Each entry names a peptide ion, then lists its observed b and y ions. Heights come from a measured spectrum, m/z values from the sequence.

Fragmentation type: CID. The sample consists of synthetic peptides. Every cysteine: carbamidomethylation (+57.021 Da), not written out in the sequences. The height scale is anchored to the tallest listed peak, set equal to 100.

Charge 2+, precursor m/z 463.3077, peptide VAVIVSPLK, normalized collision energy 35
171.113 37 b2
270.181 38 b3
357.250 7 y3
378.255 58 y7++
383.265 42 b4
413.773 2 y8++
444.282 51 y4
482.334 34 b5
543.350 71 y5
569.366 4 b6
656.434 85 y6
755.503 100 y7
779.503 4 b8
826.540 6 y8

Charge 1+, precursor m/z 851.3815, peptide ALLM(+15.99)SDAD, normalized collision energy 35
298.213 3 b3
445.248 25 b4
532.280 10 b5
554.176 21 y5
647.307 48 b6
667.260 31 y6
718.344 100 b7

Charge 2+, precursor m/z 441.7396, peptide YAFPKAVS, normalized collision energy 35
205.118 1 y2
235.108 57 b2
324.689 26 y6++
382.176 34 b3
389.218 16 b7++
404.250 3 y4
479.229 1 b4
501.303 83 y5
648.372 100 y6
678.361 4 b6
719.409 8 y7
777.429 42 b7

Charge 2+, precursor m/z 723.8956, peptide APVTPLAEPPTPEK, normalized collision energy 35
268.166 3 b3
369.213 19 b4
373.208 8 y3
539.793 20 y10++
571.309 1 y5
579.350 4 b6
590.316 16 y11++
650.387 10 b7
668.361 47 y6
688.377 12 y13++
779.430 29 b8
797.404 10 y7
868.441 11 y8
981.525 4 y9
1074.583 12 b11
1078.578 100 y10
1179.626 20 y11
1278.694 5 y12
1300.678 2 b13

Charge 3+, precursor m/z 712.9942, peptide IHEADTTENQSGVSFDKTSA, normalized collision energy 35
251.150 1 b2
380.193 1 b3
384.680 2 b7++
406.230 5 y4
427.716 2 y8++
449.201 4 b8++
451.230 1 b4
456.227 4 y9++
499.743 5 y10++
506.223 2 b9++
521.257 14 y5
563.772 9 y11++
566.257 2 b5
570.252 10 b10++
613.768 16 b11++
620.794 8 y12++
642.279 14 b12++
667.305 8 b6
668.325 51 y6
685.315 12 y13++
691.813 47 b13++
735.329 18 b14++
755.357 42 y7
768.352 3 b7
786.363 10 y15++
808.863 10 b15++
843.876 1 y16++
854.425 7 y8
866.376 16 b16++
897.395 10 b8
911.447 13 y9
930.424 26 b17++
943.916 2 y18++
980.948 100 b18++
998.479 10 y10
1011.438 5 b9
1012.446 3 y19++
1024.464 21 b19++
1139.496 2 b10
1226.528 2 b11
1240.580 2 y12
1283.550 1 b12

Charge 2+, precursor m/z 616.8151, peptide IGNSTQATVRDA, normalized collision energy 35
205.082 1 y2
285.156 10 b3
316.672 3 y6++
361.183 63 y3
372.188 8 b4
431.225 6 y8++
460.251 35 y4
473.235 8 b5
474.741 6 y9++
514.778 26 b10++
531.762 20 y10++
560.273 9 y11++
561.299 93 y5
572.291 100 b11++
601.294 30 b6
632.336 65 y6
672.331 12 b7
760.395 62 y7
773.379 13 b8
861.442 38 y8
872.447 19 b9
948.474 24 y9
1028.548 5 b10
1062.517 4 y10
1119.539 9 y11

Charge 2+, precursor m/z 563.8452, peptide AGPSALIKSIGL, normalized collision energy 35
189.123 14 y2
302.207 3 y3
313.151 3 b4
384.188 20 b5
389.239 5 y4
413.245 1 b9++
451.289 1 y9++
469.787 7 b10++
497.272 33 b6
498.298 13 b11++
499.816 100 y10++
517.334 42 y5
528.327 8 y11++
610.356 32 b7
630.419 55 y6
738.451 9 b8
743.503 61 y7
814.540 15 y8
825.483 11 b9
901.572 4 y9
938.567 41 b10
995.588 7 b11

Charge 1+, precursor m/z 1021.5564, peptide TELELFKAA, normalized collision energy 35
344.182 3 b3
436.255 6 y4
473.224 6 b4
549.340 5 y5
586.308 13 b5
678.382 1 y6
733.377 31 b6
791.466 11 y7
861.472 14 b7
932.509 100 b8